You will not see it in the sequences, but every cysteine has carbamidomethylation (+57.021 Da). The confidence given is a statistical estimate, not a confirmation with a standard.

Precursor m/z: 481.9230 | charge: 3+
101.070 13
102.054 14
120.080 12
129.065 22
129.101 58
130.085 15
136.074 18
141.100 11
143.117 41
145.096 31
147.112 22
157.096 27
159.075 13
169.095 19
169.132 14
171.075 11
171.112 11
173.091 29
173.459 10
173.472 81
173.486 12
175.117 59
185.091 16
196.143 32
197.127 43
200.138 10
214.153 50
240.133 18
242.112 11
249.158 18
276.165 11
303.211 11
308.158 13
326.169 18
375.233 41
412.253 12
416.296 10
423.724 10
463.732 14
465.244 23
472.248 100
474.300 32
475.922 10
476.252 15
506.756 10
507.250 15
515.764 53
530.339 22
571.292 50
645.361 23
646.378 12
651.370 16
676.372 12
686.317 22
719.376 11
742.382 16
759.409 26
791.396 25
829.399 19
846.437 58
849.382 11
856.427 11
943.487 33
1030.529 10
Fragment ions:
y1	175.117
y2	303.211
y3	416.296
y4	530.339
y5	645.361
y6	759.409
y7	846.437
y7^2	423.724
y8	943.487
y8^2	472.248
y9	1030.529
y9^2	515.764
y3-NH3^2	200.138
y6-NH3	742.382
y7-NH3	829.399
y8-NH3^2	463.732
y9-H2O^2	506.756
y9-NH3^2	507.250
b3-NH3	326.169
a1	101.070
a2	214.153
prec-H2O^3	475.922
prec-H2O^3 iso1	476.252
Proposed peptide: QITASPSNDNLKR [very high]
Mods: none | Theoretical neutral mass: 1442.7478 Da | Precursor mass error: -0.4 ppm | Bond coverage: 9 of 12 | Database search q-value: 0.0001 | Organism: Labeo rohita | Measured neutral mass: 1442.747 Da

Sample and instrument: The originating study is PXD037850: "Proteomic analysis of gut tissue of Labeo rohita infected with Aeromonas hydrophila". The sample was obtained from Labeo rohita. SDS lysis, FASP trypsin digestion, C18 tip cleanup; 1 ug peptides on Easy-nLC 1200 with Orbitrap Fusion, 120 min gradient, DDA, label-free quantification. Sample conditions: material: intestine tissue; treatment: vehicle (PBS injection); time: 48 hours post infection. Protease: trypsin. Tandem mass spectra were obtained on Orbitrap Fusion by means of HCD fragmentation.